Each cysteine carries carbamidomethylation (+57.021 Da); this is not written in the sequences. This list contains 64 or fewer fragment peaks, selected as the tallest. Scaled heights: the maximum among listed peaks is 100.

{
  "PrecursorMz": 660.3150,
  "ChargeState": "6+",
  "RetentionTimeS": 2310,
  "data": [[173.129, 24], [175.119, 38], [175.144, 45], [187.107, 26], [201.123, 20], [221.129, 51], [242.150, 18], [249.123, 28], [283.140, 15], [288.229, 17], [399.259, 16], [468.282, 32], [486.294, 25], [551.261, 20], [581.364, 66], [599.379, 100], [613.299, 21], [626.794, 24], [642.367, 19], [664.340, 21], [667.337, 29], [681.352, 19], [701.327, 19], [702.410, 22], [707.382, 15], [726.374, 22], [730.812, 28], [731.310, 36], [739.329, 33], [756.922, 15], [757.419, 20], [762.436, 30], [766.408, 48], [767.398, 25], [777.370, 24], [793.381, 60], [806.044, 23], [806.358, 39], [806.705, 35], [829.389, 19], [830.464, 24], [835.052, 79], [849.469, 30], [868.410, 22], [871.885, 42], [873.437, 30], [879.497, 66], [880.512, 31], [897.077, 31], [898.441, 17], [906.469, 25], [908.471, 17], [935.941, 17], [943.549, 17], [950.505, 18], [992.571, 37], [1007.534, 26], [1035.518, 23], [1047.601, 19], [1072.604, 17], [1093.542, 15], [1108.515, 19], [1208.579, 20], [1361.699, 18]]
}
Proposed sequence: AGLQNELFFTFSVSSLDTEKGPKPCADHNCESSKR
Estimated probability: 0.90
Mods: only the fixed ones; Precursor mass error: -0.1 ppm; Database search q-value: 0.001; Order not fixed by the main ion series: A1-L3, Q4-E6, F9-F11, S12-V13, S15-L16, D17-E19, G21-K23, P24-K34
Identified fragments:
| m/z | ion |
|---|---|
| 175.119 | y(1) |
| 730.812 | y(12)++ |
| 871.885 | y(15)++ |
| 935.941 | y(16)++ |
| 1108.515 | y(19)++ |
| 739.329 | y(19)+++ |
| 806.044 | y(21)+++ |
| 835.052 | y(22)+++ |
| 897.077 | y(24)+++ |
| 242.150 | b(3) |
| 613.299 | b(6) |
| 726.374 | b(7) |
| 873.437 | b(8) |
| 731.310 | y(12)++ 13C |

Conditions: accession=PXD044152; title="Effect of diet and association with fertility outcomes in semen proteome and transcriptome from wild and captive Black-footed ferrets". The sample was obtained from Mustela nigripes. The proteins underwent trypsin digestion.